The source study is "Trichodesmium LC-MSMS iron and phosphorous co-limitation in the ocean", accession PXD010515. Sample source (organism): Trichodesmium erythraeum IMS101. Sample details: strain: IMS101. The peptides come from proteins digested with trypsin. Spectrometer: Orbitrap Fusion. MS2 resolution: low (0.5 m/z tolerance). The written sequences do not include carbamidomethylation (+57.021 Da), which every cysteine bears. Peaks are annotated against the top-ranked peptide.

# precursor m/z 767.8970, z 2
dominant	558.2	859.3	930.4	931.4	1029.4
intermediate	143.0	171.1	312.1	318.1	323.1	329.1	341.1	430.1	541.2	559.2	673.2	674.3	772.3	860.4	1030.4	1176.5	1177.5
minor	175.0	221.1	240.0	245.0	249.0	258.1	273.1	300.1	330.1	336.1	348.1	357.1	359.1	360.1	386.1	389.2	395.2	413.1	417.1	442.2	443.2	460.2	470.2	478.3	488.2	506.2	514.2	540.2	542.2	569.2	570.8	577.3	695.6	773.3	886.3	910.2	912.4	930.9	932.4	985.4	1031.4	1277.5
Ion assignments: 175.0 y1 +R; 329.1 y3 +PG; 430.1 y4 +T; 558.2 y5 +Q; 673.2 y6 +D; 772.3 y7 +V; 859.3 y8 +S; 930.4 y9 +A; 1029.4 y10 +V; 1176.5 y11 +F; 1277.5 y12 +T; 171.1 b2 +GL; 258.1 b3 +S; 359.1 b4 +T; 506.2 b5 +F; 312.1 y3-NH3; 413.1 y4-NH3; 540.2 y5-H2O; 541.2 y5-NH3; 912.4 y9-H2O; 240.0 b3-H2O; 341.1 b4-H2O; 488.2 b5-H2O; 143.0 a2; 478.3 a5; 577.3 a6; 559.2 y5 isotope; 674.3 y6 isotope; 773.3 y7 isotope; 860.4 y8 isotope; 1030.4 y10 isotope; 1177.5 y11 isotope
Assignment: GLSTFVASVDQTPGR 99%
Chemical formula: C66H107N19O23
Calculated mass: 1533.7787 Da
Cleavages seen: 12 of 14
Residues the ladder does not order: G1-L2, P13-G14